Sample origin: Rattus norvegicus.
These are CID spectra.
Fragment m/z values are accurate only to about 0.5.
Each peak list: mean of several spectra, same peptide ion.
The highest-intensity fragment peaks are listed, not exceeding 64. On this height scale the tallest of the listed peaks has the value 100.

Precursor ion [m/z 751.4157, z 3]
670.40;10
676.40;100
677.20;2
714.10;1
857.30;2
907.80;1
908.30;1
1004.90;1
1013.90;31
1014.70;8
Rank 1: ILPDTPQEPFALWEILNKK [uncertain]
Annotation:
m/z 857.30: y14(2+)
m/z 1013.90: y17(2+) +PDT
m/z 676.40: y17(3+)
m/z 670.40: y17-H2O(3+) or y17-NH3(3+)